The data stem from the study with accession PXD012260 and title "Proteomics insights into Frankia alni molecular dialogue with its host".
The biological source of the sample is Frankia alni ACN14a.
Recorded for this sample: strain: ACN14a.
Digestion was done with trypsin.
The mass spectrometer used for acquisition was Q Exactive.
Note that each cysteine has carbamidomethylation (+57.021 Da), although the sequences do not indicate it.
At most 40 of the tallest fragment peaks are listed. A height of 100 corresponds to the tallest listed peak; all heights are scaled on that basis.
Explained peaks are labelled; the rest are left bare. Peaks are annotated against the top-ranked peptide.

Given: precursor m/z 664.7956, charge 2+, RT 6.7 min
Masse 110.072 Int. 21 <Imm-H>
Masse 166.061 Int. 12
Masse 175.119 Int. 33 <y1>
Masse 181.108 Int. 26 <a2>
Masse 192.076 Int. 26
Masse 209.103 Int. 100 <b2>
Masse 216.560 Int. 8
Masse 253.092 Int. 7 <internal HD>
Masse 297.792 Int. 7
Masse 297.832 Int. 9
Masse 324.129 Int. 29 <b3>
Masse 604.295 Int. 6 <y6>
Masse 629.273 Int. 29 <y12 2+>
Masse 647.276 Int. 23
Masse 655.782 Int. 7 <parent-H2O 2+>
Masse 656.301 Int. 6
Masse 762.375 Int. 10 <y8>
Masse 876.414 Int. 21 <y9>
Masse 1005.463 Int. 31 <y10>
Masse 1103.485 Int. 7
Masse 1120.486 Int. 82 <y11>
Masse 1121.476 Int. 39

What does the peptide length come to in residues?
13 residues long.

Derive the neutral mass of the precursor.
From (m/z − 1.00728) × 2 we get 1327.577 Da.

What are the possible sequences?
AHDENGTTGVGDR [99%]

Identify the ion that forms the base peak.
At m/z 209.103: b2, corresponding to the first 2 residues (AH), charge 1+.

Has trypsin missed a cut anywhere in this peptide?
Zero missed sites.

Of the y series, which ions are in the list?
y1, y6, y8, y9, y10, y11 and y12.

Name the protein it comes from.
Small ribosomal subunit protein uS17 (rpsQ, Q0RRR2), residues 68 to 80.